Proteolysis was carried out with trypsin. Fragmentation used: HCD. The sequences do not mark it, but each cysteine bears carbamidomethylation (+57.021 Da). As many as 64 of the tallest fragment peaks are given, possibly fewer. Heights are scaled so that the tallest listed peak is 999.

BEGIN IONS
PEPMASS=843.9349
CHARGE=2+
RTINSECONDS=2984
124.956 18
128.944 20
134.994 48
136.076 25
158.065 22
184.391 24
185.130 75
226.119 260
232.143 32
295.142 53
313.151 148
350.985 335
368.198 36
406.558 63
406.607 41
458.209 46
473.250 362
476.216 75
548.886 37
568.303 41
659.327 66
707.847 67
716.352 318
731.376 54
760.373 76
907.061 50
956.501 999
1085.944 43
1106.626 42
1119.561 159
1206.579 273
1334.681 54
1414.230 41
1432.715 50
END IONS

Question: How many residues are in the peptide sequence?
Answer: The peptide has 16 residues.

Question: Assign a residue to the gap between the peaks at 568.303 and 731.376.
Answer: Gap of 163.073 observed, consistent with residue mass 163.063 for tyrosine (Y).

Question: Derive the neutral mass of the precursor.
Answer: The value is 1685.855 Da, the product of (m/z − 1.00728) and 2.

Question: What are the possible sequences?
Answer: LAAPQSYPVTWPGSGR (prob. 99%)

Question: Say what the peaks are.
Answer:
ion	m/z
y2	232.143
y5	473.250
y6	659.327
y7	760.373
y9	956.501
y10	1119.561
y11	1206.579
y13 2+	716.352
b2	185.130
b6	568.303
b7	731.376
y13-NH3 2+	707.847
internal-PQ	226.119
internal-PQS-H2O	295.142
internal-PQS	313.151
internal-PQSY	476.216
imm(Y)	136.076

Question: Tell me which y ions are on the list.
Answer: y2, y5, y6, y7, y9, y10, y11 and y13.

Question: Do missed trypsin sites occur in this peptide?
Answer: It has none.

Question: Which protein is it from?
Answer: Protein FAM163A (FAM163A, Q96GL9), residues 139 to 154.

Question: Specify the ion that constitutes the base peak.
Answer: m/z 956.501 is due to y9, that is, the last 9 residues (PVTWPGSGR), charge 1+.